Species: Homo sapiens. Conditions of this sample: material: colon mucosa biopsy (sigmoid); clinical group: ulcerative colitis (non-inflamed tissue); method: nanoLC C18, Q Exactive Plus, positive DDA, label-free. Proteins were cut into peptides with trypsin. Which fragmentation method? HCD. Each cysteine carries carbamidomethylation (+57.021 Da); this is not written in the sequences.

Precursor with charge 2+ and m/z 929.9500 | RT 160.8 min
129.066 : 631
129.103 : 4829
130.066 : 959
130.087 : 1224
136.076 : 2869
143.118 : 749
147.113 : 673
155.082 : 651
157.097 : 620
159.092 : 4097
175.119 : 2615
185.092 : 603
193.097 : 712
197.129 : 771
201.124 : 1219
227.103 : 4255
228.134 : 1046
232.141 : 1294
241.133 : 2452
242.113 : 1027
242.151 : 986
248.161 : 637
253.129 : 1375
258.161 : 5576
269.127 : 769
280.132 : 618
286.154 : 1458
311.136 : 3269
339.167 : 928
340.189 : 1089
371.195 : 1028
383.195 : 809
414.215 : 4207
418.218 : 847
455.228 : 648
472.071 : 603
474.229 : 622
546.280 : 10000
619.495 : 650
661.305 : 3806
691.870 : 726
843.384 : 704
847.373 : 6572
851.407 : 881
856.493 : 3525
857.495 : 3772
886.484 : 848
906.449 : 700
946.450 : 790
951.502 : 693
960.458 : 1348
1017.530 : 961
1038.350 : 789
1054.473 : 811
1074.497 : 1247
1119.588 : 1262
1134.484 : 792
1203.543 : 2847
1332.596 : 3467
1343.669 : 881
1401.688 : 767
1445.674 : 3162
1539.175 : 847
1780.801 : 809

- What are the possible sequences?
  WVQLEENLGEN[Deamidated]GAWGR
Certainty: 90%
Runners-up: none

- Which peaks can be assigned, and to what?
  int. GA = 129.066, imm. W = 159.092, y1 = 175.119, int. VQ = 228.134, y2 = 232.141, int. QL = 242.151, a2 = 258.161, b2 = 286.154, int. QLE = 371.195, b3 = 414.215, y3 = 418.218, y5 = 546.280, y6 = 661.305, y8 = 847.373, y9 = 960.458, y10 = 1074.497, y11 = 1203.543, y12 = 1332.596, y13 = 1445.674

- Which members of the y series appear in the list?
  y1, y2, y3, y5, y6, y8, y9, y10, y11, y12 and y13.

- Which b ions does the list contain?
  b2 and b3.